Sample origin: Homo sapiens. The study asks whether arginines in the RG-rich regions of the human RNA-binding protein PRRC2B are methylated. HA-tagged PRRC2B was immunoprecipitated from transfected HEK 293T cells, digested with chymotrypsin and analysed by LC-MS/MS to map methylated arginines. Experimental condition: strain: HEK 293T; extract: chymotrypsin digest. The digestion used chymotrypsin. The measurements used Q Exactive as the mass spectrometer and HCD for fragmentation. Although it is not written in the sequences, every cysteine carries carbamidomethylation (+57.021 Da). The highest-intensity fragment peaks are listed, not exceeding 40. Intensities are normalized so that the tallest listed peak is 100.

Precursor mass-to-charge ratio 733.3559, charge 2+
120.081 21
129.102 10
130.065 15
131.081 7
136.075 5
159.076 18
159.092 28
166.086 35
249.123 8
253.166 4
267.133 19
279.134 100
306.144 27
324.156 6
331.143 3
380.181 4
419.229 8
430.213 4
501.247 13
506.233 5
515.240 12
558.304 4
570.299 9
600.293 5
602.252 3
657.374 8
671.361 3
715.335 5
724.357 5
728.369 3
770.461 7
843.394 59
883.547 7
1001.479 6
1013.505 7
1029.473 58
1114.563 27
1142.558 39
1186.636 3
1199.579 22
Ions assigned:
120.081: Imm-F
131.081: int TG-CO
159.076: int TG
159.092: Imm-W
166.086: y1
249.123: y2-H2O
253.166: b2-NH3
267.133: y2
306.144: y3-H2O
324.156: y3
419.229: y4-H2O
506.233: b9-H2O^2+
515.240: b9^2+
570.299: b5
600.293: b11^2+
724.357: prec-H2O^2+
728.369: b7
843.394: b8
1001.479: a9
1029.473: b9
1114.563: a10
1142.558: b10
1199.579: b11
Leading candidate: LRQGDTGDWIGTF
P(correct): 99%
Could also be: none found
Modifications: none; Elemental formula: C65H96N18O21; Calculated monoisotopic mass: 1464.6997 Da; Precursor error: -1.7 ppm; Cleavages seen: 7 of 12; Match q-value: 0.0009; Organism: Homo sapiens